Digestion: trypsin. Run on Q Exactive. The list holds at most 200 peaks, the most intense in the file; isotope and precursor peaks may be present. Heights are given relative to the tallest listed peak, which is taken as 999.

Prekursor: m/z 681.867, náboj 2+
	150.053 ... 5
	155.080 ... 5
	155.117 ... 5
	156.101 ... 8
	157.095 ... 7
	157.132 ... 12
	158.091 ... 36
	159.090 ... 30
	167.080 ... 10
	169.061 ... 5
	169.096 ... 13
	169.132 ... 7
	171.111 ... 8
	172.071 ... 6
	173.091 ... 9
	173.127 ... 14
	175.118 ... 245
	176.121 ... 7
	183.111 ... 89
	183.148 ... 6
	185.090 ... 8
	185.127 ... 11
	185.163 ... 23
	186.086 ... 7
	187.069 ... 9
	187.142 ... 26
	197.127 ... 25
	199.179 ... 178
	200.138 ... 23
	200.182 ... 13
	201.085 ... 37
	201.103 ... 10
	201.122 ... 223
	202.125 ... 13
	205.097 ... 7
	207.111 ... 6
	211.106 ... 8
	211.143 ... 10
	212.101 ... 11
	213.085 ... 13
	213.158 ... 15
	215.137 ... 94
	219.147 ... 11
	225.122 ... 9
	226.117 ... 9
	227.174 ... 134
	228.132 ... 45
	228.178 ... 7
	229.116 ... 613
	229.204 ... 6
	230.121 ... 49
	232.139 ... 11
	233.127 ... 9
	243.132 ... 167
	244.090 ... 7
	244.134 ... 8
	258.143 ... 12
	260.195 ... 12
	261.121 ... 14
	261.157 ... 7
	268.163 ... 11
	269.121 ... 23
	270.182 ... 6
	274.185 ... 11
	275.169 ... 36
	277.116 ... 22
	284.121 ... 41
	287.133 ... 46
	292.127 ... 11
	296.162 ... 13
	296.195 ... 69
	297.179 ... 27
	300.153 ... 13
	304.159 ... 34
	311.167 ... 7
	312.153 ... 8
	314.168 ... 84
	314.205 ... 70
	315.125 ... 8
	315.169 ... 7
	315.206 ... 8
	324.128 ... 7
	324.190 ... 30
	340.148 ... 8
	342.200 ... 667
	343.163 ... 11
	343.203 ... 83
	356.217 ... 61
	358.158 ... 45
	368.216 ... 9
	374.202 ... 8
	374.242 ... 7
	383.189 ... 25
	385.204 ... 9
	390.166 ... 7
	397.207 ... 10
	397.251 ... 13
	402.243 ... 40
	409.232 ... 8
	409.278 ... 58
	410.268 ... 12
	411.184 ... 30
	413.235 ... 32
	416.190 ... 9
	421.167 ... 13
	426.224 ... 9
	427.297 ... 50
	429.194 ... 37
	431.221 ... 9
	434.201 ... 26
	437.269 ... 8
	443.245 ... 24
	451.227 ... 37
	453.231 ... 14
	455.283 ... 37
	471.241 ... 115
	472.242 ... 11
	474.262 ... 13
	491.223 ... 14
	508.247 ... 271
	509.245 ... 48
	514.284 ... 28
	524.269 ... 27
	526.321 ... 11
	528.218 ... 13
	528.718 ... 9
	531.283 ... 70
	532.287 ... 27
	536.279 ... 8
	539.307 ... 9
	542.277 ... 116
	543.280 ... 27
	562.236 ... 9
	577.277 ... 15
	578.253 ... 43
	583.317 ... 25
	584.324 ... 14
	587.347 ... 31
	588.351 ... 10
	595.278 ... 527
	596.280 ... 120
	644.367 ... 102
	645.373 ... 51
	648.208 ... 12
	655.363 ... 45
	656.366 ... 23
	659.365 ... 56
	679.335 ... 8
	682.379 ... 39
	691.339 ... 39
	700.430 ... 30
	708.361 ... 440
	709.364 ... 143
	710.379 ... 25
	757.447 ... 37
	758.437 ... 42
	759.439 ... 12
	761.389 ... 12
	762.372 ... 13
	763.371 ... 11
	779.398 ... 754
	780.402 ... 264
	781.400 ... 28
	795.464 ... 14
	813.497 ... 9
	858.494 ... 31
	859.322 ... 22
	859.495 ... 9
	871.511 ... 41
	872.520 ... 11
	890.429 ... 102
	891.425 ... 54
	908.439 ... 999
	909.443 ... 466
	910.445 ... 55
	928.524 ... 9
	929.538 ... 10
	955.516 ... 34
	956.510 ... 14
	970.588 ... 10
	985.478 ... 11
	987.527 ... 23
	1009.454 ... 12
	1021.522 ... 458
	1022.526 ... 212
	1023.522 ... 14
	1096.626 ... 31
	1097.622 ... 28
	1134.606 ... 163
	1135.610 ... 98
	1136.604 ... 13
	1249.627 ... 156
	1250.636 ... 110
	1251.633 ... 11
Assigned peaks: y1 at 175.118, y2 at 304.159, y3 at 451.227, y6 at 779.398, y9 at 1134.606, b2 at 229.116, b3 at 358.158, b4 at 471.241, y1-NH3 at 158.091, y2-NH3 at 287.133, y3-NH3 at 434.201, y6-H2O at 761.389, y6-NH3 at 762.372, b2-H2O at 211.106, b3-H2O at 340.148, b4-H2O at 453.231, a2 at 201.122, a4 at 443.245, int ILS-H2O at 296.195, int ILS at 314.205, int IEI at 356.217, y1+i at 176.121, a2+i at 202.125, b2+i at 230.121, int ILS+i at 315.206, b4+i at 472.242, y6-NH3+i at 763.371, y6+i at 780.402, y6+2i at 781.400, y9+i at 1135.610, y9+2i at 1136.604
Interpretation: DIEILSQIFER
Match confidence: outside chance, 20%
Other possibilities: DIIE(me)GLEKFER (outside chance, 15%)
Precursor neutral mass: 1361.719 Da